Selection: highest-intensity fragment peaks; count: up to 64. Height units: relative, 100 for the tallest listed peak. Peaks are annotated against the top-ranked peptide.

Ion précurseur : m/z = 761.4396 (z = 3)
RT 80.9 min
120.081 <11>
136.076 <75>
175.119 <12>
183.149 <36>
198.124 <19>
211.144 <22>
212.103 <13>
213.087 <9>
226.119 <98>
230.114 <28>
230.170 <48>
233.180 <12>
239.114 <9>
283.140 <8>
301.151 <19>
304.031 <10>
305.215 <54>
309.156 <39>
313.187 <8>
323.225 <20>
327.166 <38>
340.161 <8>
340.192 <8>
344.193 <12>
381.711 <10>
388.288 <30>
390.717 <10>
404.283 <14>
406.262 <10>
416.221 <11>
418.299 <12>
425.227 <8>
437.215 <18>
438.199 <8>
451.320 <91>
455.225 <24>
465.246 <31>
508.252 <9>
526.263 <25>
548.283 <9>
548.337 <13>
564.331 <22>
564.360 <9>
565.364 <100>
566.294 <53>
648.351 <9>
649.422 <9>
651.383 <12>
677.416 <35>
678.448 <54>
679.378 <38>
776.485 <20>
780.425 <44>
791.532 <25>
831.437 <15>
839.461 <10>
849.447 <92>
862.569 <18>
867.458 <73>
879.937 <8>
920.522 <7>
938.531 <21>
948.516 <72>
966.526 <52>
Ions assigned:
* 565.364 = y2
* 226.119 = internal PQ
* 849.447 = b5-H2O
* 451.320 = y1
* 867.458 = b5
* 948.516 = b6-H2O
* 305.215 = cleaved tag
* 678.448 = y3
* 566.294 = b2
* 966.526 = b6
* 780.425 = b4
* 309.156 = internal PQT-H2O
* 327.166 = internal PQT
* 679.378 = b3
* 465.246 = b1
* 230.114 = internal QT
* 791.532 = y4
* 526.263 = internal PQTQA
* 455.225 = internal PQTQ
* 938.531 = a6
* 301.151 = internal TQA
* 198.124 = internal PQ-CO
* 862.569 = y5
* 212.103 = internal QT-H2O
* 548.337 = y2-NH3
* 651.383 = a3
* 839.461 = a5
* 548.283 = b2-H2O
* 283.140 = internal TQA-H2O
* 313.187 = internal QAL
Suggested sequence: [+304.2071]-C[+57.0215]TLTSVPQTQALLNK[+304.2071] (almost certain)
Mods: a TMTpro tag on the N-terminus, carbamidomethylation on C1 and a TMTpro tag on K15
Chemical formula: C87[13C]14H174N22[15N]4O30S
Precursor mass error: +0.4 ppm
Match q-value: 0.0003
Protein: SEC24 homolog A, COPII coat complex component (Sec24a, D3ZZA8)
Taxon: Rattus norvegicus
Measured neutral mass: 2281.297 Da

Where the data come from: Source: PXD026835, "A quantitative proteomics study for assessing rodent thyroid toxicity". The sample is from Rattus norvegicus. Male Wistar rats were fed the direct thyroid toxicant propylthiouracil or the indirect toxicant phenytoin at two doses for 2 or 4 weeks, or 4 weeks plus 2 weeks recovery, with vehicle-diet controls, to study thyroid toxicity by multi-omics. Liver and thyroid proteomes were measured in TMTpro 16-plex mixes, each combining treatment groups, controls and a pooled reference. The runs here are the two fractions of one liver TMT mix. Sample conditions: strain: Wistar (RjHan:WI), male; material: liver; fraction: 1. Proteolytic enzyme: trypsin. Data were collected with HCD fragmentation on Q Exactive HF.